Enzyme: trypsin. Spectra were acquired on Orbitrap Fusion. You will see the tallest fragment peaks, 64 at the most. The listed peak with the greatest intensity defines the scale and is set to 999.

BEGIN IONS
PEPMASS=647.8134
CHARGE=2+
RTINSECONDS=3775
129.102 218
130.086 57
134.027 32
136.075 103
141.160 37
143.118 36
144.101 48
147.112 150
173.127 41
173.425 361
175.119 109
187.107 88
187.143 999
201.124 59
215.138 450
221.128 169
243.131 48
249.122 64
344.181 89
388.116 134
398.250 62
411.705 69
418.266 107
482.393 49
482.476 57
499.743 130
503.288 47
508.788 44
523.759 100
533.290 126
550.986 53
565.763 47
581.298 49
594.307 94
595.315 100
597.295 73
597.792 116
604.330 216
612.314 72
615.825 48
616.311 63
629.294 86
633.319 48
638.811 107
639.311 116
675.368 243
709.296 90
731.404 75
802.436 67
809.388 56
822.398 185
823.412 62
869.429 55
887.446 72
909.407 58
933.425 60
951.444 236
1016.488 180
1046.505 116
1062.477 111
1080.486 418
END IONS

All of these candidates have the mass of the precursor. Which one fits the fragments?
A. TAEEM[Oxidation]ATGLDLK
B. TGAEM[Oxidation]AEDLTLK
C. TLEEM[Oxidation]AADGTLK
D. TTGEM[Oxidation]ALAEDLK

Answer: C (TLEEM[Oxidation]AADGTLK).

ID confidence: almost certain
Ions assigned:
y1-H2O: 129.102
y1-NH3: 130.086
y1: 147.112
a2: 187.143
b2: 215.138
b3: 344.181
y8^2: 411.705
y4: 418.266
y5: 533.290
y11^2: 597.295
y6: 604.330
precursor-H2O^2: 638.811
precursor-H2O^2 iso1: 639.311
y7: 675.368
y8: 822.398
y9-CH4SO: 887.446
y9-H2O: 933.425
y9: 951.444
y10-CH4SO: 1016.488
y10-H2O: 1062.477
y10: 1080.486